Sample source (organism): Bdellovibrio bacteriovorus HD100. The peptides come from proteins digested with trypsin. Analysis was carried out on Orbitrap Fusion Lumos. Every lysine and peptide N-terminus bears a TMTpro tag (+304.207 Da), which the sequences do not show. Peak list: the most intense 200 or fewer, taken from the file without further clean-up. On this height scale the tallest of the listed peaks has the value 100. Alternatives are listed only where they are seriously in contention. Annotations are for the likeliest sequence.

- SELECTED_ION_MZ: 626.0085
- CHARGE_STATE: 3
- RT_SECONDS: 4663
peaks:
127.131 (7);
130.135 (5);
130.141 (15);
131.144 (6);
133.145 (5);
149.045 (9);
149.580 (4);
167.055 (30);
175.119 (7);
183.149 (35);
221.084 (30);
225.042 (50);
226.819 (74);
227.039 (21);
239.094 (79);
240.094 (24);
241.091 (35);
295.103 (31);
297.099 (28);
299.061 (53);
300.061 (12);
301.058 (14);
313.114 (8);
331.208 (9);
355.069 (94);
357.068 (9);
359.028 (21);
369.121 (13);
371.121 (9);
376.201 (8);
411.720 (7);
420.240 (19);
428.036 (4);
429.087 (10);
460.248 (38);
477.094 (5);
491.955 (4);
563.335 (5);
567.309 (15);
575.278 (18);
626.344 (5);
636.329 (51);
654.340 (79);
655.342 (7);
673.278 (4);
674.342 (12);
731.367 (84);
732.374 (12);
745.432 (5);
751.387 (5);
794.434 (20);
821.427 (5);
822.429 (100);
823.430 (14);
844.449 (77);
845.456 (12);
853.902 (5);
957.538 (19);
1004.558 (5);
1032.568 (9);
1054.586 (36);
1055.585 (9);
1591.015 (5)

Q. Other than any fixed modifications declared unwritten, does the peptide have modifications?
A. Negative.

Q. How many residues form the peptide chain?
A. Length: 15 residues.

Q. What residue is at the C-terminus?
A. It is arginine (R).

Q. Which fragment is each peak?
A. y1+ 175.119 | y3+ 331.208 | y4+ 460.248 | y5+ 575.278 | y6+ 674.342 | y7+ 731.367 | y8+ 844.449 | y9+ 957.538 | y10+ 1054.586 | b1+ 420.240 | b2+ 567.309 | b3+ 654.340 | b4+ 751.387 | b5+ 822.429 | b7+ 1032.568 | b3-H2O+ 636.329 | a5+ 794.434 | tag reporter 127.131 | tag reporter 130.135 | tag reporter 130.141 | tag reporter 131.144 | tag reporter 133.145 | b3+ iso1 655.342 | y7+ iso1 732.374 | b5+ iso1 823.430 | y8+ iso1 845.456 | y10+ iso1 1055.585

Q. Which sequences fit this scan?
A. DFSPAPIIGVDEVGR (prob. 99%)